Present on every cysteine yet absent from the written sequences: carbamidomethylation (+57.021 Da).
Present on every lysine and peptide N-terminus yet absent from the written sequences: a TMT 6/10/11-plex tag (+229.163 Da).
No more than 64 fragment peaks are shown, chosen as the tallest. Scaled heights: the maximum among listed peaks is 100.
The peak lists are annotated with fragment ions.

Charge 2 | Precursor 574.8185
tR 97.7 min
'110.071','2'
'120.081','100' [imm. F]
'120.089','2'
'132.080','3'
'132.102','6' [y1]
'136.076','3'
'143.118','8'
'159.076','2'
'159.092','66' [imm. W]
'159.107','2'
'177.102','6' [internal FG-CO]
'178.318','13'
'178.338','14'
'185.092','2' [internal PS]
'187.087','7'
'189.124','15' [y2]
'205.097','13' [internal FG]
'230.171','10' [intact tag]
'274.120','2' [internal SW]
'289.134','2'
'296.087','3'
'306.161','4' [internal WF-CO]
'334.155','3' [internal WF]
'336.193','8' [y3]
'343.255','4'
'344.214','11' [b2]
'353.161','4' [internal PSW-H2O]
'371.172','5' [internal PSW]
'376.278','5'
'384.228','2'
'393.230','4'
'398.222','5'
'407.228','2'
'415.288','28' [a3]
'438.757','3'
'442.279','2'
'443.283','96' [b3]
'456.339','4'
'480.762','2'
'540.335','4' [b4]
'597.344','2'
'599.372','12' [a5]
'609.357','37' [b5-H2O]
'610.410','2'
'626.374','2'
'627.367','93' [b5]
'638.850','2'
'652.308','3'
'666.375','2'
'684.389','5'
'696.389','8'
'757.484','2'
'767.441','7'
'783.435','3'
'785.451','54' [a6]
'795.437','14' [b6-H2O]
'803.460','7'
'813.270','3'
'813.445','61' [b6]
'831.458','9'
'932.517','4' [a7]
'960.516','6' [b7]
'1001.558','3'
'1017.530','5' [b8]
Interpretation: GGVPSWFGL (very strong, 99%)
Modifications: only the fixed ones
Chemical formula: C53[13C]4H82N11[15N]O13
Calculated mass: 1147.6229 Da
Mass error: -0.4 ppm
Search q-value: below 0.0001
Protein's organism: Homo sapiens
Observed mass: 1147.622 Da
Order taken from the database: G1-G2

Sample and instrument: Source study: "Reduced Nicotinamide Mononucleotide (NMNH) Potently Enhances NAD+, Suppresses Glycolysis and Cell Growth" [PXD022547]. Material from Homo sapiens was analysed. Conditions of this sample: material: cultured cells. The digesting enzyme was trypsin. Run on Orbitrap Fusion Lumos, fragmented with HCD.